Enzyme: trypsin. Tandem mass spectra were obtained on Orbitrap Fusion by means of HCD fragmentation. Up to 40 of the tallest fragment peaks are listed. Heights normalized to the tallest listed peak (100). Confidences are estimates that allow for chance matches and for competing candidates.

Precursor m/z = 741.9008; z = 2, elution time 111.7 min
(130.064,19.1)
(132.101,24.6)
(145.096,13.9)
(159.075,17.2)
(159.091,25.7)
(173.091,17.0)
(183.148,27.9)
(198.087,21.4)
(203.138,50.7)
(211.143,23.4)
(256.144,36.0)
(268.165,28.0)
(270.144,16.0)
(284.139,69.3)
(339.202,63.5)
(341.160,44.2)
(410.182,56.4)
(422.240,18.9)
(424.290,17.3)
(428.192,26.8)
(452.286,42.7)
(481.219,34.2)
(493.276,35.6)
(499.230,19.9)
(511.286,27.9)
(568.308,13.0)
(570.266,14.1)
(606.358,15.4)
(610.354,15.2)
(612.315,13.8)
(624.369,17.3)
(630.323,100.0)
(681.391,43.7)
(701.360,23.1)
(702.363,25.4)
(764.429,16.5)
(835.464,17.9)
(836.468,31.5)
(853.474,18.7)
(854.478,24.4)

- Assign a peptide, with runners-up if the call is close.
    TAPLGAISAAPWGSAL | very high

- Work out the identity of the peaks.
  y1 = 132.101, y2 = 203.138, y6 = 630.323, y7 = 701.360, b2 = 173.091, b3 = 270.144, b6 = 511.286, b7 = 624.369, b10 = 853.474, y6-H2O = 612.315, b5-H2O = 422.240, b6-H2O = 493.276, b7-H2O = 606.358, b9-H2O = 764.429, b10-H2O = 835.464, a2 = 145.096, internal-PLG = 268.165, internal-APLG = 339.202, internal-PWG = 341.160, internal-PWGS = 428.192, internal-PLGAI = 452.286, internal-PWGSA = 499.230, immonium W = 159.091

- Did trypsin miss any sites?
  None were missed.

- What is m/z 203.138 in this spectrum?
  The ion y2 accounts for m/z 203.138: the last 2 residues (AL), charge 1+.